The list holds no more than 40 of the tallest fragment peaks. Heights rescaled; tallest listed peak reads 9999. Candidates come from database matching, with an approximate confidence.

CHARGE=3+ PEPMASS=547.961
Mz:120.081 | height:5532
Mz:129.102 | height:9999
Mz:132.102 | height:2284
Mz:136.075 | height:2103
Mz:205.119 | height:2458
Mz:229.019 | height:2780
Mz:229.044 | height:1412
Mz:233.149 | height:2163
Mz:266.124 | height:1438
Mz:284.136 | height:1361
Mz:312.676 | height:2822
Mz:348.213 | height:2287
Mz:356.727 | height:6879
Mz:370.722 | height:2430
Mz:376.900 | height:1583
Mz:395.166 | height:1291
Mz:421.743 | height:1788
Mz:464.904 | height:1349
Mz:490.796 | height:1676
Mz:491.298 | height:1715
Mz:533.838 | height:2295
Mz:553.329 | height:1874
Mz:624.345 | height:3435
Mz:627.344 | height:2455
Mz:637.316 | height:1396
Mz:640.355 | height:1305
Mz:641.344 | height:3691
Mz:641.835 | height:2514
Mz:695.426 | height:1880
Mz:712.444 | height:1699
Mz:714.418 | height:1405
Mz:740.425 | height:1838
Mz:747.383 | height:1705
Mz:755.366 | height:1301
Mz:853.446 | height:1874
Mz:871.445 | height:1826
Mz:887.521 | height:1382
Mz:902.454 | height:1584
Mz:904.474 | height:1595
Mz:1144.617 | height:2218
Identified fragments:
132.102  y(1)
233.149  y(2)
755.366  y(6)
902.454  y(7)
370.722  b(6)(2+)
887.521  b(7)
1144.617  b(9)
641.344  b(10)(2+)
624.345  b(5)-17
312.676  b(5)-17(2+)
747.383  b(12)-17(2+)
395.166  internal-QEH
120.081  F immonium
Proposed peptide: KLRENVFQEHQTL
Posterior probability: 99%
Elemental formula: C72H116N22O22
Matched intensity: 34%
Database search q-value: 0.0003

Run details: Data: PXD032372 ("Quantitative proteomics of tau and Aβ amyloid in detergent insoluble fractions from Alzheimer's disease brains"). The sample material stems from Homo sapiens. Sample conditions: material: frontal cortex; clinical group: Alzheimer's disease. Digestion was done with Lys-N. Acquisition details: instrument Orbitrap Eclipse, fragmentation HCD.